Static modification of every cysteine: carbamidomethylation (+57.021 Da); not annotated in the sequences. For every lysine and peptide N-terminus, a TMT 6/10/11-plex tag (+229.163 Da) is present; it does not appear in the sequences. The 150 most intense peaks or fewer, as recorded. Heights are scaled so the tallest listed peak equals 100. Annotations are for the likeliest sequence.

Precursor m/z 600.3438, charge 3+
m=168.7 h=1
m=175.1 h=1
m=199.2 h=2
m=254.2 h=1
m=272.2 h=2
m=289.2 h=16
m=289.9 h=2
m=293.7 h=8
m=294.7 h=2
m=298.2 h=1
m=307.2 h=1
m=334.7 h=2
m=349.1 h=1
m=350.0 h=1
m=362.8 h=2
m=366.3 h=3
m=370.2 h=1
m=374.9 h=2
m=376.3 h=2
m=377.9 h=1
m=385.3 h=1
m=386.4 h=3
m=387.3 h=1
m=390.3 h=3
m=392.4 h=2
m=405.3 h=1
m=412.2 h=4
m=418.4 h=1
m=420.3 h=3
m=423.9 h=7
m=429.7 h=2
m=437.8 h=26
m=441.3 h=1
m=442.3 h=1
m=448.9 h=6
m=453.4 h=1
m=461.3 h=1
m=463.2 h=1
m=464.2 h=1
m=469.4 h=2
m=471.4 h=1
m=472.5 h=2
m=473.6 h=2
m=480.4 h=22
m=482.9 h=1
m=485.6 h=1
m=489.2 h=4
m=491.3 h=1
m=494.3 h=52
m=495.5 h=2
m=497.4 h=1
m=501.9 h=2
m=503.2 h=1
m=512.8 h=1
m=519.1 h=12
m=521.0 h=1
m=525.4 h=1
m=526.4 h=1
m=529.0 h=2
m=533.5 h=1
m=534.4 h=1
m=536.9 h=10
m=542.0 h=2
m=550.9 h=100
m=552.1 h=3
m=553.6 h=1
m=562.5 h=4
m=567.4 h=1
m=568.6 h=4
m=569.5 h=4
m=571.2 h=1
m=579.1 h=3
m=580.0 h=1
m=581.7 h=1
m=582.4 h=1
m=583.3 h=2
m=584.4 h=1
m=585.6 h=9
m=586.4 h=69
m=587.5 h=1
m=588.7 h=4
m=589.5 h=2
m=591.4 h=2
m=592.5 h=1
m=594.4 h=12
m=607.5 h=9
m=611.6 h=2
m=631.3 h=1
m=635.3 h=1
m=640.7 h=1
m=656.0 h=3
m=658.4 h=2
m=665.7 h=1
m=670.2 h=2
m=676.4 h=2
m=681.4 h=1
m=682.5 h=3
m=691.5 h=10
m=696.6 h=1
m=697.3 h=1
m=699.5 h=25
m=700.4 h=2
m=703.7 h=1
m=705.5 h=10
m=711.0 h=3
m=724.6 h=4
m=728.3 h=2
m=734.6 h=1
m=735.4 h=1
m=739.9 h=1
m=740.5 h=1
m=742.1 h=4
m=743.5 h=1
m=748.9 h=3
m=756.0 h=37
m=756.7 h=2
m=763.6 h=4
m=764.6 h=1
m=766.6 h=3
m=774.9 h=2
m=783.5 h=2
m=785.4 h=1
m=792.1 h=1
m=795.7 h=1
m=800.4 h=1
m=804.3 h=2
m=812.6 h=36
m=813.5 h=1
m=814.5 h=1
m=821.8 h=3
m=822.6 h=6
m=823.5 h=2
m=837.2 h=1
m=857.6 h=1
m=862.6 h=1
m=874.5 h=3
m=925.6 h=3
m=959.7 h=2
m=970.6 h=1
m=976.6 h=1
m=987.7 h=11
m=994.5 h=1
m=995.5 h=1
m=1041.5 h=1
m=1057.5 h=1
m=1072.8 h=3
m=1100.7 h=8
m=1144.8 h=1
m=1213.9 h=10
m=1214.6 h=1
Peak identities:
y2: 289.2
y5: 586.4
y6: 699.5
y7: 812.6
y8: 925.6
b1: 386.4
b6: 874.5
b6(2+): 437.8
b7: 987.7
b7(2+): 494.3
b8: 1100.7
b8(2+): 550.9
b9: 1213.9
b9(2+): 607.5
b10(2+): 656.0
b11(2+): 691.5
b12(2+): 756.0
y10-17(2+) or a4: 585.6
b1+i: 387.3
y5+i: 587.5
y6+i: 700.4
y7+i: 813.5
Candidate: RAGVTCIILPAENR
How sure: high
PTMs: only the fixed ones
Precursor mass error: +0.5 ppm
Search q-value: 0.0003
Source protein: Lon protease homolog, mitochondrial (Lonp1, Q8CGK3)
Residues: 893-906
Organism: Mus musculus

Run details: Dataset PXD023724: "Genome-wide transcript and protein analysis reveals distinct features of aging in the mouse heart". Taxon: Mus musculus. Experimental condition: strain: Diversity Outbred; material: heart; mixed in run: 10 mice of ages 6, 12 and 18 months, both sexes. Digest: trypsin. Instrument = Orbitrap Fusion; fragmentation = CID. Fragment masses are of low resolution, good to about 0.5 m/z.